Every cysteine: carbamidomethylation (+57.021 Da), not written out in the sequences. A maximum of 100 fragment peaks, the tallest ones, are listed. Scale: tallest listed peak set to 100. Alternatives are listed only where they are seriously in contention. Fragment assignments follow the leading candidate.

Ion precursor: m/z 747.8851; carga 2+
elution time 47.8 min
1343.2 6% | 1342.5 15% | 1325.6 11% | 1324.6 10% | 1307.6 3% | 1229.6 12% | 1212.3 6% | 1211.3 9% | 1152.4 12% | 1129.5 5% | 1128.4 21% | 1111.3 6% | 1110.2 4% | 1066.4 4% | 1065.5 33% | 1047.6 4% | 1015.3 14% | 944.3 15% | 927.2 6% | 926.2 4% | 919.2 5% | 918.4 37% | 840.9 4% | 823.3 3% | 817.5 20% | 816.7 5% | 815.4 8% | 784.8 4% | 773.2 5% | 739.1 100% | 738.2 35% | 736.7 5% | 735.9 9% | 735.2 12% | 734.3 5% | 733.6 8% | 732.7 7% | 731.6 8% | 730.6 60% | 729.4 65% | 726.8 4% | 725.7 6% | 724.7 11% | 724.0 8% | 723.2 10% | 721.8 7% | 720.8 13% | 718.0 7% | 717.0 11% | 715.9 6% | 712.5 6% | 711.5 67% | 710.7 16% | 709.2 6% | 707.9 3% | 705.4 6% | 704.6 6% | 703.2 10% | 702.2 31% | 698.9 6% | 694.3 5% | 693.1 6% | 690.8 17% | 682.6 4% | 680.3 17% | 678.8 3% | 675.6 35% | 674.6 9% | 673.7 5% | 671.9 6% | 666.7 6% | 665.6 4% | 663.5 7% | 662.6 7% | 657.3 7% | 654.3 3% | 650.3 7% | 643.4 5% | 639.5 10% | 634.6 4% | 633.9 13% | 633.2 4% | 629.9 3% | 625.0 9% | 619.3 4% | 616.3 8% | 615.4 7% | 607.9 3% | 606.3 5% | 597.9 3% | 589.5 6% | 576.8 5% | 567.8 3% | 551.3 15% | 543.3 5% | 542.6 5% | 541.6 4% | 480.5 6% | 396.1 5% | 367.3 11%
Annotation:
367.3  y3
551.3  y5
625.0  y11-H2O++
633.9  y11++
680.3  y6
690.8  y12++
739.1  parent-H2O++
817.5  y7
918.4  y8
919.2  y8 M+1
926.2  b9-H2O
927.2  b9-NH3
944.3  b9
1015.3  b10
1047.6  y9-H2O
1065.5  y9
1066.4  y9 M+1
1128.4  b11
1129.5  b11 M+1
1152.4  y10
1229.6  b12
1324.6  b13-H2O
1342.5  b13
Sequences that fit:
1. GGNNSFTHEALTLK[+6.0201] (confidence 0.99)
Formula: C58[13C]6H101N19O22; Theoretical neutral mass: 1493.7570 Da; Mass error: -0.9 ppm; Bond coverage: 12 of 13; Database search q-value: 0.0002; Taxon: Mus musculus; Neutral mass: 1493.756 Da; Residues whose order the peaks leave open: none

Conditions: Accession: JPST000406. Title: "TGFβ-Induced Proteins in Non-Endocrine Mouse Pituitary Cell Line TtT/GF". Source species: Mus musculus. The sample: strain: TtT/GF; material: cultured cells; silac mix: vehicle (light) and SB431542 TGFβ receptor I inhibitor (heavy); fraction: fraction 16. The protease here was trypsin. The data come from LTQ Orbitrap. Fragment masses are of low resolution, good to about 0.5 m/z.